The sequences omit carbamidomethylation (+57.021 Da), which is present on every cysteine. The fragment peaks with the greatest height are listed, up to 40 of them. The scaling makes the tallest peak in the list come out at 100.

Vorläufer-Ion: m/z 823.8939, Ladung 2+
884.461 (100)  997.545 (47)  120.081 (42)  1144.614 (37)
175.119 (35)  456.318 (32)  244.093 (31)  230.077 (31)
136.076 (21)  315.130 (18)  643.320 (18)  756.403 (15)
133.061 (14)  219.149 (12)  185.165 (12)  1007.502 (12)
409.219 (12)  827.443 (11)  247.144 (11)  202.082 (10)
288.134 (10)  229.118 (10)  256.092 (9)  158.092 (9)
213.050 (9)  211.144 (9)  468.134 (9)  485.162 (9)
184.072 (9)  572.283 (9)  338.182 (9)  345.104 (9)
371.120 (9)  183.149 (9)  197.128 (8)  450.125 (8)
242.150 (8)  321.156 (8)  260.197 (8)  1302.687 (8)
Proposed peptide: NDDGTFIGALAYAYR (prob. 0.99)
Mods: none; Monoisotopic mass: 1645.7736 Da; Mass error: -0.2 ppm; Cleavages seen: 12 of 14; Observed mass: 1645.773 Da
Peak assignments:
175.119 → y1 +R
338.182 → y2 +Y
409.219 → y3 +A
572.283 → y4 +Y
643.320 → y5 +A
756.403 → y6 +L
827.443 → y7 +A
884.461 → y8 +G
997.545 → y9 +I
1144.614 → y10 +F
1302.687 → y12 +GT
230.077 → b2 +ND
345.104 → b3 +D
158.092 → y1-NH3
321.156 → y2-NH3
213.050 → b2-NH3
485.162 → b5-H2O
202.082 → a2
242.150 → internal IGA
120.081 → F immonium
136.076 → Y immonium

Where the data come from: Sample from Synechococcus elongatus PCC 7942 = FACHB-805. The study examines how thylakoid membranes and photosynthetic complexes are formed in the cyanobacterium Synechococcus elongatus PCC 7942. Thylakoid biogenesis was modulated by light: cultures were grown 14 days under growth light or high light, then the high-light culture was moved to low light for 5 days. Thylakoid membrane proteomes were compared across these stages by label-free quantification. Recorded for this sample: strain: PCC 7942; material: isolated thylakoid membranes; genotype: wild type; medium: BG11; treatment: growth light (40 µmol photons m-2 s-1); time: 14 days. Digest: trypsin. Data acquired on Q Exactive.